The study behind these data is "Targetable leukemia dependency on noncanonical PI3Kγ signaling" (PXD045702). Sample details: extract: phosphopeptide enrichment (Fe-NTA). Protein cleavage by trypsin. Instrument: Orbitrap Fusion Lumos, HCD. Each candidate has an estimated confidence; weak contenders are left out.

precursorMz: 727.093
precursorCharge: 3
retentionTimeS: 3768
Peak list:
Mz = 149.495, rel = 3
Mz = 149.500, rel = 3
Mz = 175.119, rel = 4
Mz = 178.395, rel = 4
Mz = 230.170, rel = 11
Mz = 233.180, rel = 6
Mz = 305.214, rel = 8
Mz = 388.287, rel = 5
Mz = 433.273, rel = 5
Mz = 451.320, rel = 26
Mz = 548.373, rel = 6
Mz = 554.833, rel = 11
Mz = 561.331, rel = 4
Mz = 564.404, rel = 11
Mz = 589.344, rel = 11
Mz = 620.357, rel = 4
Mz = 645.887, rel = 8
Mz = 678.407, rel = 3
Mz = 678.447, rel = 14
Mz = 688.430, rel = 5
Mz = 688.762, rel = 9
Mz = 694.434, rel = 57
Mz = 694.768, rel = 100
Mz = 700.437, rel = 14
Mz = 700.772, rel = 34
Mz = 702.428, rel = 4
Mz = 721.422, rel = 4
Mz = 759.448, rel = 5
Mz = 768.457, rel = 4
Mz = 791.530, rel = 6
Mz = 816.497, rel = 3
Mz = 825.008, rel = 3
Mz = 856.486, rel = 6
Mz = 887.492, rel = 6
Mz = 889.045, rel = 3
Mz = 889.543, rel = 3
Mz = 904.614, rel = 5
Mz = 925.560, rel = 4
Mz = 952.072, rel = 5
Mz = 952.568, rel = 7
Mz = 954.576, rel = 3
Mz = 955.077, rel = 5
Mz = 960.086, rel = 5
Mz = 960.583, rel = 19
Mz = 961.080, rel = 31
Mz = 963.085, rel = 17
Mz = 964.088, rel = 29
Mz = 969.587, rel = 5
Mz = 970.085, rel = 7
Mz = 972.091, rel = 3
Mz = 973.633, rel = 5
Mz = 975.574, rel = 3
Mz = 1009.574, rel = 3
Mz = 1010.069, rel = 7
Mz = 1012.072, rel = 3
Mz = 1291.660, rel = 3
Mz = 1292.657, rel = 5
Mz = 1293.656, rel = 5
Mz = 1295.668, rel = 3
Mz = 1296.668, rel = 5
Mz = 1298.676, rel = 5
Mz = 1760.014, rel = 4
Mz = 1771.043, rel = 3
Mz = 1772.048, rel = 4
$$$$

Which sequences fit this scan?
{"[TMTpro]-QQK[TMTpro]DS[Phospho]LINLK[TMTpro]": 0.99}

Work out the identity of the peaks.
451.320 [y1], 564.404 [y2], 678.447 [y3], 791.530 [y4], 904.614 [y5], 433.273 [b1], 561.331 [b2], 554.833 [b4++], 973.633 [y6-H3PO4], 825.008 [y9-H3PO4++], 589.344 [b5-H3PO4++], 645.887 [b6-H3PO4++], 702.428 [b7-H3PO4++], 759.448 [b8-H3PO4++], 694.434 [p-H3PO4+++], 721.422 [p-NH3+++], 305.214 [tag ion], 694.768 [p-H3PO4+++ iso1]

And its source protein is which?
CDGSH iron-sulfur domain-containing protein 2 (CISD2, Q8N5K1), residues 65 to 74.